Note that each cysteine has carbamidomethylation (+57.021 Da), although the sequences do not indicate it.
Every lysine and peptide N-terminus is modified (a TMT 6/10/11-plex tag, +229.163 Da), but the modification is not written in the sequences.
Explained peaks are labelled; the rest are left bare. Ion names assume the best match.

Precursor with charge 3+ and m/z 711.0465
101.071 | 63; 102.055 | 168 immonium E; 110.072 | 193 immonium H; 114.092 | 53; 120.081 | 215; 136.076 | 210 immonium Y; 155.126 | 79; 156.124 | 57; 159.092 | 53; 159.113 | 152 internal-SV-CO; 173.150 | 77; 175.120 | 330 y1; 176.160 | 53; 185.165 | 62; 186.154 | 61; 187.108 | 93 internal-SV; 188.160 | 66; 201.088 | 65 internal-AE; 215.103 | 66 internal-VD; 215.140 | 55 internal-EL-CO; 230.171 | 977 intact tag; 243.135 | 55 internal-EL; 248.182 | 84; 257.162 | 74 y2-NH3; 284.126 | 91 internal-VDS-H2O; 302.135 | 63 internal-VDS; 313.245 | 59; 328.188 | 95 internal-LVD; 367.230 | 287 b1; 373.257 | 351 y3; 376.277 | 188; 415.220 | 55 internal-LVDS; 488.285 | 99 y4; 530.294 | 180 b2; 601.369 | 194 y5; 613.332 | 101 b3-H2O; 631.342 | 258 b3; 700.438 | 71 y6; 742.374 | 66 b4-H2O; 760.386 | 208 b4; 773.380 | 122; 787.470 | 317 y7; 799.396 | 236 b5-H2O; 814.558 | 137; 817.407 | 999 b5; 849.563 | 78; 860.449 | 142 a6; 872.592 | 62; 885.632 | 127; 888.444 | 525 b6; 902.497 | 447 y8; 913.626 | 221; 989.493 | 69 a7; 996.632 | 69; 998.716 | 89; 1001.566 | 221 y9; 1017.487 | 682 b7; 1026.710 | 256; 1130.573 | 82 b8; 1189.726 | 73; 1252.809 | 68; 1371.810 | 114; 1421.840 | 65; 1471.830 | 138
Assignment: HYTEGAELVDSVLDVVR [99%]
Mods: only the fixed ones | Elemental formula: C91[13C]4H152N23[15N]O31 | Monoisotopic mass: 2130.1160 Da | Precursor error: +0.8 ppm | Share of listed intensity explained: 75% | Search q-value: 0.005 | Measured neutral mass: 2130.118 Da | Peptide ends: one end was not made by the enzyme

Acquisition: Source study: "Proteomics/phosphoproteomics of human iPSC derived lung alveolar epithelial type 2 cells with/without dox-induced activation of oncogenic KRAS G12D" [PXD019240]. The sample was taken from Homo sapiens. The sample: strain: iPSC line with NKX2-1 GFP and SFTPC tdTomato reporters; material: iPSC-derived alveolar epithelial type 2 cells; genotype: doxycycline-inducible KRAS G12D in AAVS1; extract: whole proteome; tmt mix: doxycycline vs vehicle. Enzyme: trypsin. Source instrument: Q Exactive HF-X. Note that fragments of known charge are reported as if singly charged.